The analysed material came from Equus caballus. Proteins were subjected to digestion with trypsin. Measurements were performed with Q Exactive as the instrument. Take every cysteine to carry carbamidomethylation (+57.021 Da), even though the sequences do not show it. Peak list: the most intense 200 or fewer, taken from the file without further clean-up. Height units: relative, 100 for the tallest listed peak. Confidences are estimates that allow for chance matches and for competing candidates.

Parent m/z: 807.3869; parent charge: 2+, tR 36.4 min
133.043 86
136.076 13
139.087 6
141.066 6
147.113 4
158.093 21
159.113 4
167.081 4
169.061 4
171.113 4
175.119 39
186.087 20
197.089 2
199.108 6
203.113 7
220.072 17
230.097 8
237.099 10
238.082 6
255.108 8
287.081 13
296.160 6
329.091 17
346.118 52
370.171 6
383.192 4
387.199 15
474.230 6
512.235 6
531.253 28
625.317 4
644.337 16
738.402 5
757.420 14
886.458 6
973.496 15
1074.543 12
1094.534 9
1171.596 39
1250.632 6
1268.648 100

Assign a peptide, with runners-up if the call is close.
  NACPPTSELLGSPDR	0.99

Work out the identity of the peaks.
175.119 is y1 | 387.199 is y3 | 474.230 is y4 | 531.253 is y5 | 644.337 is y6 | 757.420 is y7 | 886.458 is y8 | 973.496 is y9 | 1074.543 is y10 | 1171.596 is y11 | 1268.648 is y12 | 186.087 is b2 | 346.118 is b3 | 370.171 is y3-NH3 | 1250.632 is y12-H2O | 169.061 is b2-NH3 | 329.091 is b3-NH3 | 158.093 is a2 | 171.113 is int. LG | 199.108 is int. PT | 296.160 is int. PPT | 383.192 is int. PPTS | 512.235 is int. PPTSE | 625.317 is int. PPTSEL | 133.043 is imm. C(cam)

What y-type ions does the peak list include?
y1, y3, y4, y5, y6, y7, y8, y9, y10, y11 and y12.

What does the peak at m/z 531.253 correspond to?
That's y5 at m/z 531.253, in other words the last 5 residues (GSPDR), charge 1+.

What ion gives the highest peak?
mz=1268.648; ion=y12; description=the last 12 residues (PPTSELLGSPDR), charge 1+